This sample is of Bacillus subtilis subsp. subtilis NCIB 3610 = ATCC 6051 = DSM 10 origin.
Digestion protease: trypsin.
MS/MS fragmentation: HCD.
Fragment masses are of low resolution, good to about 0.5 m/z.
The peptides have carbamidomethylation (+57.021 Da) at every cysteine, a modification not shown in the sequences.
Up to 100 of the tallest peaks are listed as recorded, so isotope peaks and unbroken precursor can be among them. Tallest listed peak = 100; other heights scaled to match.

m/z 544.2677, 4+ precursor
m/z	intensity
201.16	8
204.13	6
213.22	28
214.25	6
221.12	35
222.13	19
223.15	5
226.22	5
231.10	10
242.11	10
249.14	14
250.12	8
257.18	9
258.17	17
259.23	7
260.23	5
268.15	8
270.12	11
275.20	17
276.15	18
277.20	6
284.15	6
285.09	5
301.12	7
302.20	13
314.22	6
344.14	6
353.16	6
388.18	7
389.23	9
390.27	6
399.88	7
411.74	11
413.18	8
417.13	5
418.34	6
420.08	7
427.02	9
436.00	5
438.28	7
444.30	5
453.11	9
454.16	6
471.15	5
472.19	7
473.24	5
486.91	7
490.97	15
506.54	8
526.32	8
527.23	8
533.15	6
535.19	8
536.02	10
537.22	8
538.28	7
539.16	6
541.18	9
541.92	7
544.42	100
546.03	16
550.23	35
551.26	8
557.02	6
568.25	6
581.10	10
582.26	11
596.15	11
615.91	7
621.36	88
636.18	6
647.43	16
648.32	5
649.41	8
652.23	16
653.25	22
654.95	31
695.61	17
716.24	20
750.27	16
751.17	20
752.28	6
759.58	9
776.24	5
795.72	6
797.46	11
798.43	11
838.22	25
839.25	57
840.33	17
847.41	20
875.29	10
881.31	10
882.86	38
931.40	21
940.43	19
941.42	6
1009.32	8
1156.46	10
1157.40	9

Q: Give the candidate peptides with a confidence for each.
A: IVTPAVYHHFQMEAPRYD
Estimated confidence: almost certain, 99%

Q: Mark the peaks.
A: 621.36 = y5, 882.86 = y14²⁺, 550.23 = y4, 654.95 = y16³⁺, 213.22 = b2, 750.27 = y6, 647.43 = y10²⁺ or b11²⁺, 797.46 = y12²⁺, 881.31 = y7, 1156.46 = y9, 453.11 = y3, 1157.40 = y9 iso1, 551.26 = y4 iso1, 1009.32 = y8, 314.22 = b3, 533.15 = y4-NH3

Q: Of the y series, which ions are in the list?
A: y3, y4, y5, y6, y7, y8, y9, y12, y14 and y16.

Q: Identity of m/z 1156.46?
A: The ion at m/z 1156.46 is y9, corresponding to the last 9 residues (FQMEAPRYD), charge 1+.

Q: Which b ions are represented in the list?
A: b2 and b3.